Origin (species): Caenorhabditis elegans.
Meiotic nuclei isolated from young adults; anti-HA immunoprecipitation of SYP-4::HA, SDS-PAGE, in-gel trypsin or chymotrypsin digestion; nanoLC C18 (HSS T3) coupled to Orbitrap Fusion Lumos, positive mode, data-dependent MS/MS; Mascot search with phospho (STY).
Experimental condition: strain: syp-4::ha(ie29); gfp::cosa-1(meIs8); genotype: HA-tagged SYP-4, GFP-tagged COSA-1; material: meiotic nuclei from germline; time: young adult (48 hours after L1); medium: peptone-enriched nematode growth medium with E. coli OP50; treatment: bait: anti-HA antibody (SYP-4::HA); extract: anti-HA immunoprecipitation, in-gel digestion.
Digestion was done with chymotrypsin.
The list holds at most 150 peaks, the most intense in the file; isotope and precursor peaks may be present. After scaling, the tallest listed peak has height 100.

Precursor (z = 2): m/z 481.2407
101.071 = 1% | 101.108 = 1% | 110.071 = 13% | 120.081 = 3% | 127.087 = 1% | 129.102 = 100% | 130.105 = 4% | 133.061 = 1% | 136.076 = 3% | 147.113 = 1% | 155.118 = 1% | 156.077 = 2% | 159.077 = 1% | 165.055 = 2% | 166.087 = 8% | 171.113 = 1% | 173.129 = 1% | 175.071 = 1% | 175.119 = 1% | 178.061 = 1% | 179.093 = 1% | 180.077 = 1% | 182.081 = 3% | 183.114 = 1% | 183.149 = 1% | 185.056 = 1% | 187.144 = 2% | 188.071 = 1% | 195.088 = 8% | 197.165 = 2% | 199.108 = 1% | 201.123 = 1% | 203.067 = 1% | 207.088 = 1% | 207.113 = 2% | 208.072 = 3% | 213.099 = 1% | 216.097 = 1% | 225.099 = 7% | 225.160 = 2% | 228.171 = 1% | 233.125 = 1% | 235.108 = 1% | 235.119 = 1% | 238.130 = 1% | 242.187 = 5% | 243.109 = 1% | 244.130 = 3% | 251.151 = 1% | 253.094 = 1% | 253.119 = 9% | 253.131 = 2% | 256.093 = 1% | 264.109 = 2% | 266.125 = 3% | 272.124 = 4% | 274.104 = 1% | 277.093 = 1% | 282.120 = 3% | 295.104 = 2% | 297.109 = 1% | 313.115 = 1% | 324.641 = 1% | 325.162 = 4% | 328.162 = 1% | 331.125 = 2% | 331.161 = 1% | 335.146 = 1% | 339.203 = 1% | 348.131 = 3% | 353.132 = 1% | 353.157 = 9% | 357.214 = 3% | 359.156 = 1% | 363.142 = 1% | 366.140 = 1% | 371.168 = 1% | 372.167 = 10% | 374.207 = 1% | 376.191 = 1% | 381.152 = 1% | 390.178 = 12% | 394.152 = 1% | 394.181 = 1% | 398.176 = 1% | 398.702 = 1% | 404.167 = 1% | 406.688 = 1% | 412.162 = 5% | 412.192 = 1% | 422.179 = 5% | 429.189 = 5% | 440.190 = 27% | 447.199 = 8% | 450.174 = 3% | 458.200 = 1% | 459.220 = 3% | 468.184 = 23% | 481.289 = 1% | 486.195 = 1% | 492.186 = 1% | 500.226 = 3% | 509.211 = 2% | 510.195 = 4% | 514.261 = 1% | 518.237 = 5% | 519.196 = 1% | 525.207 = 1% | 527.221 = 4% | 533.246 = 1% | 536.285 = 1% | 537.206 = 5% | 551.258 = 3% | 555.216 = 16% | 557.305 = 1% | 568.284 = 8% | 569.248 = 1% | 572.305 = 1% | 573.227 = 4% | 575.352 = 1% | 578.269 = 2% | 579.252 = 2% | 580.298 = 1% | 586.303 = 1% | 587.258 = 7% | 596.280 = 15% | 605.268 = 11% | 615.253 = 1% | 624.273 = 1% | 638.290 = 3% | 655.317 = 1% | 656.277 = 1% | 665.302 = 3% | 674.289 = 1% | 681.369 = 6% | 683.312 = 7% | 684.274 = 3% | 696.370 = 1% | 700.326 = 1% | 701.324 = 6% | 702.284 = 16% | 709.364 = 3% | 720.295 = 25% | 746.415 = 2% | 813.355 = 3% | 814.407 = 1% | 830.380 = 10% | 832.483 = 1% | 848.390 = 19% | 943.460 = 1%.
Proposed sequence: IKDSAGHSF
Estimated confidence: almost certain, 99%
Mods: none
Molecular formula: C42H64N12O14
Theoretical neutral mass: 960.4665 Da
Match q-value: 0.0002
From protein: Small ribosomal subunit protein eS4 (rps-4, Q9N3X2)
Annotation:
immonium K: 101.108
immonium H: 110.071
immonium F: 120.081
y1: 166.087
internal-SAG: 216.097
b2-17: 225.160
y2-18: 235.108
b2: 242.187
y2: 253.119
internal-DSA-18: 256.093
internal-GHS-18: 264.109
internal-AGH: 266.125
internal-DSA: 274.104
internal-GHS: 282.120
internal-DSAG: 331.125
internal-KDS: 331.161
b3-18: 339.203
internal-SAGH: 353.157
b3: 357.214
y3-18: 372.167
y3: 390.178
b8^2: 398.702
y4-18: 429.189
y4: 447.199
y5-18: 500.226
y5: 518.237
b6: 572.305
y6-18: 587.258
y6: 605.268
a7: 681.369
y7-18: 702.284
b7: 709.364
y7: 720.295
y8-18: 830.380
y8: 848.390